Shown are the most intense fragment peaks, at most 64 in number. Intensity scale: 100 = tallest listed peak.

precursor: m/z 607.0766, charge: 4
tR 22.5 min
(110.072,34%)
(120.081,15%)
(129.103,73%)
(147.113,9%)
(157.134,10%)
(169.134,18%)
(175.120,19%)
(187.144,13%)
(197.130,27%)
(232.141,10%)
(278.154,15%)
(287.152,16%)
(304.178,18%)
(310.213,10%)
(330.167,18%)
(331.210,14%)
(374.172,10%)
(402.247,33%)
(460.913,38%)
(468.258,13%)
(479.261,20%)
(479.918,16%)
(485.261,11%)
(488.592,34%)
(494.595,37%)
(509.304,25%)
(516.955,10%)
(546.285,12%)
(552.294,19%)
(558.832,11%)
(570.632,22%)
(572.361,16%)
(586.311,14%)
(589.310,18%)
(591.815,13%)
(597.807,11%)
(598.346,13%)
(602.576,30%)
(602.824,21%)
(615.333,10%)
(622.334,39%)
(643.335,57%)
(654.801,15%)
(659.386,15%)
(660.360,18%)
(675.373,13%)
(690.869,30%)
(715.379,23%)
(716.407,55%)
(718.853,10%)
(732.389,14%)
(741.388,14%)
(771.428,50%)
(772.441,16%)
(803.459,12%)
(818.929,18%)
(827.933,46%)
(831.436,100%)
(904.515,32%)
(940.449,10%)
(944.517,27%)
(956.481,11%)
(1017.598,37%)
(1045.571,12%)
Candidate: FRPAGGGKPEFVHTLN[Deamidated]GSGLAVGR (99%)
Formula: C108H169N33O31
Share of listed intensity explained: 60%
Cleavages seen: 14 of 23
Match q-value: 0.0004
Protein: Serine--tRNA ligase (serS, Q72FH6)
Observed mass: 2424.277 Da
Order not shown by the fragments: F1-R2, P3-G6, P9-V12, S18-L20
Fragment assignments:
ion	m/z
Imm-H	110.07
Imm-F	120.08
y_1+	175.12
y_2+	232.14
b_2-NH3+	287.15
b_2+	304.18
int(TLN[Deamidated])	330.17
y_3+	331.21
int(PEF)	374.17
y_4+	402.25
b_13+++	460.91
int(PAGGGK)	468.26
b_14+++	494.60
y_16+++	552.29
b_16+++	570.63
b_6+	586.31
y_12++	591.82
parent-H2O++++	602.58
parent-NH3++++	602.82
b_12++	622.33
b_7+	643.34
y_7+	659.39
b_13++	690.87
y_8+	716.41
b_14-H2O++	732.39
b_14++	741.39
b_8+	771.43
y_16-H2O++	818.93
y_16++	827.93
y_9+	831.44
y_10+	944.52
y_11+	1045.57

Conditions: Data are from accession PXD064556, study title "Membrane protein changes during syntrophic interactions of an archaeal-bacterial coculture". The study's record names Nitratidesulfovibrio vulgaris str. Hildenborough and Methanococcus maripaludis S2. Sample conditions: material: whole cells; medium: CCMA medium, anaerobic, 37 °C; time: stationary phase. Proteolysis: trypsin. Note that the data were acquired on Orbitrap Exploris 480 with HCD fragmentation.